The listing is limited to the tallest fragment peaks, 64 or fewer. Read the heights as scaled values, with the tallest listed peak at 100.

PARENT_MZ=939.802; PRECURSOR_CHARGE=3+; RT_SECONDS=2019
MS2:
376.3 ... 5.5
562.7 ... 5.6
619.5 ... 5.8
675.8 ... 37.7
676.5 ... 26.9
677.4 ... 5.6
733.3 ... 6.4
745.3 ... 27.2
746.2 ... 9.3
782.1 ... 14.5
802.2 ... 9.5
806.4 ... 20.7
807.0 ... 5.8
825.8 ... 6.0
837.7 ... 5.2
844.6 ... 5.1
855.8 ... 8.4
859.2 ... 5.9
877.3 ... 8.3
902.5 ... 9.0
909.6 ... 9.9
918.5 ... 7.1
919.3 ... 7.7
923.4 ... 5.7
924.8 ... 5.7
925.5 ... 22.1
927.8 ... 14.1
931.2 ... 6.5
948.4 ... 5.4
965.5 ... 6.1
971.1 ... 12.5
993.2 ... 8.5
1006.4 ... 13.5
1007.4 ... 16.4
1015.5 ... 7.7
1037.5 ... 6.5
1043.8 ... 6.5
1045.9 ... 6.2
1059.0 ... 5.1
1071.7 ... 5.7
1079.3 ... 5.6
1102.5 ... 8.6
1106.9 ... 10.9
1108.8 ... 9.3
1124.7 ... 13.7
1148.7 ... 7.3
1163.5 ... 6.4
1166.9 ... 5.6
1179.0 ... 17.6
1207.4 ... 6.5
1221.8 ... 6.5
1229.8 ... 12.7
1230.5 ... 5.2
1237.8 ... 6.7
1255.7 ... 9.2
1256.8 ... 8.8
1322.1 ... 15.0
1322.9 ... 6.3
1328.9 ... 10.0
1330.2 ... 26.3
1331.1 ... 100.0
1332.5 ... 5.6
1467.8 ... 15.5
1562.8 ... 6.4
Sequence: no peptide assigned

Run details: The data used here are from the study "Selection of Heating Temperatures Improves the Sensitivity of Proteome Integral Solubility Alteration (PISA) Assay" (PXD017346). Source organism: Homo sapiens. Experimental condition: material: cell line lysate. Protein digestion was performed with trypsin. The peptide ions were fragmented by CID; the mass spectrometer was Orbitrap Fusion. Expect fragment mass errors of up to 0.5 m/z.